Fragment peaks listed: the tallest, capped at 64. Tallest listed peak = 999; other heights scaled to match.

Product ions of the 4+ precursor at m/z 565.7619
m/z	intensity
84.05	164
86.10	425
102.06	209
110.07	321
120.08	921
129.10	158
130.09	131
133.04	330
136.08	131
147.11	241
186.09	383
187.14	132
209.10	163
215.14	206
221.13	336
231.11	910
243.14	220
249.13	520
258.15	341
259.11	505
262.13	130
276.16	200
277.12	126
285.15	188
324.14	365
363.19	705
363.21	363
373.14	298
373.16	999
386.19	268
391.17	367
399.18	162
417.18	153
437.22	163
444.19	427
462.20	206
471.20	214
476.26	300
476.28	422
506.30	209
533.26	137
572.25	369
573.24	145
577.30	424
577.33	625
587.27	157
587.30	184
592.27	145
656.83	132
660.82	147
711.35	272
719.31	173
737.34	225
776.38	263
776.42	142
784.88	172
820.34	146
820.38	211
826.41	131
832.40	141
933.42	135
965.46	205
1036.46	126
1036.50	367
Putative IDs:
- EFNAETFTFHADIC[+57.0215]TLSEK, high
Chemical formula: C100H146N24O34S | Precursor error: +1.4 ppm | Matched intensity: 61% | Backbone bonds with an ion: 14 of 18 | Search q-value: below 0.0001 | Protein match: Albumin (ALB, P02768) | Location: 525-543 | Taxon: Homo sapiens | Neutral mass: 2259.018 Da
Ion assignments: Imm-E-H2O = 84.05; Imm-L/I = 86.10; Imm-H = 110.07; Imm-F = 120.08; y1-H2O = 129.10; Imm-C(cam) = 133.04; y1 = 147.11; internal-NA = 186.09; internal-TL-CO = 187.14; internal-TL = 215.14; a2 = 249.13; y2-H2O = 258.15; b2-H2O = 259.11; y2 = 276.16; y3 = 363.19; b3-H2O = 373.16; internal-TFH = 386.19; b3 = 391.17; internal-HADI = 437.22; b4-H2O = 444.19; b4 = 462.20; internal-FHAD = 471.20; y4 = 476.26; internal-FTFH = 533.26; b5-H2O = 573.24; y5 = 577.33; y10^2 = 587.27; y11^2 = 660.82; y12^2 = 711.35; y6 = 737.34; y13^2 = 784.88; y14-H2O^2 = 826.41; y8 = 965.46; y9 = 1036.50

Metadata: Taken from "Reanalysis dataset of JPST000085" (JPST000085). This sample is of Homo sapiens origin. iPSC (585A1) protein digest analysed without prefractionation on a 2-m monolithic silica C18 capillary column, TripleTOF 5600; searched with ProteinPilot, X!Tandem and Comet against UniProt/Swiss-Prot human, 1% FDR. Sample details: strain: 585A1 induced pluripotent stem cell line; material: cells. enzyme=trypsin. MS instrument: TripleTOF 5600.